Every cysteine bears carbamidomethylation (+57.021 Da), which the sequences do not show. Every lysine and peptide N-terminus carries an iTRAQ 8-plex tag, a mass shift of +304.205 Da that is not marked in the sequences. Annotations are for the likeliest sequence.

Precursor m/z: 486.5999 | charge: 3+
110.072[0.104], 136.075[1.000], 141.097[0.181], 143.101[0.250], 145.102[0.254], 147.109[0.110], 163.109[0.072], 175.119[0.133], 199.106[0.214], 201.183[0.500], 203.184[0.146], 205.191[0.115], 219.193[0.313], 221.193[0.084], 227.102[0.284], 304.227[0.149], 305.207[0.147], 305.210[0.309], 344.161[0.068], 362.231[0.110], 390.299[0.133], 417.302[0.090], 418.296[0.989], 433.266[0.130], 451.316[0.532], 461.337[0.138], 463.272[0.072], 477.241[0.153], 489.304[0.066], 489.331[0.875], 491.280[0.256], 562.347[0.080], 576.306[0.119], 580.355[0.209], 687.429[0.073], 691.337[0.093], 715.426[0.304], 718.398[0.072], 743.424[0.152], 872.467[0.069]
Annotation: immonium Y (136.08), y1 (175.12), tag ion (305.21), b1 (362.23), y4 (477.24), b2 (491.28), y5 (576.31), y6 (691.34)
Proposed sequence: GEIYDVSQSR
ID confidence: 99%
Modified residues: only the fixed ones
Formula: C55[13C]7H100N17[15N]O22
Calculated mass: 1456.7465 Da
Intensity explained: 24%
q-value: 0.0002
Precursor neutral mass: 1456.778 Da

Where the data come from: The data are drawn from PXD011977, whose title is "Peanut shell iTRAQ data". Species: Arachis hypogaea. Sample conditions: run type: fraction series; material: shell; extract: high-pH reversed-phase peptide fraction; itraq channels: mixed treatment conditions. Proteins were cut into peptides with trypsin. Source instrument: TripleTOF 5600.